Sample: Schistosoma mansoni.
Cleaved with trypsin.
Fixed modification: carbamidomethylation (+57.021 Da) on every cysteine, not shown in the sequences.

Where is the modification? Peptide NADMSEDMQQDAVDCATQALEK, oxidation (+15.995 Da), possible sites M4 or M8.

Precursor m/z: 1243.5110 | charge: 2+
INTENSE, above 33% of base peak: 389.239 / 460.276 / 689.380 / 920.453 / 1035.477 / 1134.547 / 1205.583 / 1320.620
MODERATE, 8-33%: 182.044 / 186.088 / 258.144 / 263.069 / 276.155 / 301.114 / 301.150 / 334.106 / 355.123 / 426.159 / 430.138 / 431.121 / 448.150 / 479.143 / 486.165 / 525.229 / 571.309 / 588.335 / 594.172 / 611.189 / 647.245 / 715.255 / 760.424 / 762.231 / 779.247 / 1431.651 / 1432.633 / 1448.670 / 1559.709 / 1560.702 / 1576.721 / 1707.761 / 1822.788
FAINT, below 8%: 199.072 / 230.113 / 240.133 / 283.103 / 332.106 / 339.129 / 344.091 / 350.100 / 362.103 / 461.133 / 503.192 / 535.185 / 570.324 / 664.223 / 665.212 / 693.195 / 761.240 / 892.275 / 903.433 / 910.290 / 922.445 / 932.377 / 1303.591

Modification at M4 explains b4 at 448.150, b7 at 779.247 and y15 at 1707.761; modification at M8 does not. The modified site is M4, giving NADM(ox)SEDMQQDAVDCATQALEK.

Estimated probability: 0.99
Matched peaks:
  276.155 y2
  389.239 y3
  460.276 y4
  588.335 y5
  689.380 y6
  760.424 y7
  920.453 y8
  1035.477 y9
  1134.547 y10
  1205.583 y11
  1320.620 y12
  1448.670 y13
  1576.721 y14
  1707.761 y15
  1822.788 y16
  186.088 b2
  301.114 b3
  448.150 b4
  535.185 b5
  664.223 b6
  779.247 b7
  910.290 b8
  258.144 y2-H2O
  570.324 y5-H2O
  571.309 y5-NH3
  903.433 y8-NH3
  1303.591 y12-NH3
  1431.651 y13-NH3
  1559.709 y14-NH3
  283.103 b3-H2O
  430.138 b4-H2O
  431.121 b4-NH3
  715.255 b7-CH4SO
  761.240 b7-H2O
  762.231 b7-NH3
  892.275 b8-H2O
  230.113 internal TQ
  263.069 internal DM(ox)
  301.150 internal ATQ
  332.106 internal SED
  334.106 internal ADM(ox)
  350.100 internal DM(ox)S
  479.143 internal DM(ox)SE
  503.192 internal DMQQ
  1560.702 y14-NH3 M+1